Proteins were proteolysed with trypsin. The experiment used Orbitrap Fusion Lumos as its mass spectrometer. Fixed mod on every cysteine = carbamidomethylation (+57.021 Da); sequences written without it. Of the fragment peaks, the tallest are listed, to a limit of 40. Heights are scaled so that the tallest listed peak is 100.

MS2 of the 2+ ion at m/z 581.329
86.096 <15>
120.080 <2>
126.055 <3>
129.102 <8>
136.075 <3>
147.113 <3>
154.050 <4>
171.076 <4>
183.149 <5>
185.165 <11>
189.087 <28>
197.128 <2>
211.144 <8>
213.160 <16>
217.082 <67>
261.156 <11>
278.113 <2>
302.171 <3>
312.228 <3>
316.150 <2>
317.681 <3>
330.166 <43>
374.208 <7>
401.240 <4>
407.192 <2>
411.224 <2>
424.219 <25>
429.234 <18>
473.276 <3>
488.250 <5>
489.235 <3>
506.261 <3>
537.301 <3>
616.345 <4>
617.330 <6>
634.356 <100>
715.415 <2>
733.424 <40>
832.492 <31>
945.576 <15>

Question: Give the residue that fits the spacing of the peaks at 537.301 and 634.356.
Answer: A residue mass of 97.053, that of proline (P), matches the observed gap of 97.055.

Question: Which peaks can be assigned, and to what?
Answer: y1+ +K at 147.113; y2+ +N at 261.156; y3+ +Y at 424.219; y4+ +I at 537.301; y5+ +P at 634.356; y5++ at 317.681; y6+ +V at 733.424; y7+ +V at 832.492; y8+ +I at 945.576; b2+ +SE at 217.082; b3+ +I at 330.166; b4+ +V at 429.234; y1-H2O+ at 129.102; y3-NH3+ at 407.192; y5-NH3+ at 617.330; b4-H2O+ at 411.224; a2+ at 189.087; a3+ at 302.171; a4+ at 401.240; int. PI-CO at 183.149; int. IV-CO at 185.165; int. VP at 197.128; int. PI at 211.144; int. IV at 213.160; int. YN at 278.113; int. IVV at 312.228; int. PIY at 374.208; int. VPIY at 473.276; int. PIYN at 488.250; imm L/I at 86.096; imm Y at 136.075

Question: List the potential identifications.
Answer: SEIVVPIYNK
Probability correct: 99%

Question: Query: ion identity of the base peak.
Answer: m/z 634.356 represents y5+, namely the last 5 residues (PIYNK), charge 1+.

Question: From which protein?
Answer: GAF domain-containing protein (CLI71_03865, A0A2A6EFU3), residues 108 to 117; the same sequence is also encoded elsewhere (other genes: 10).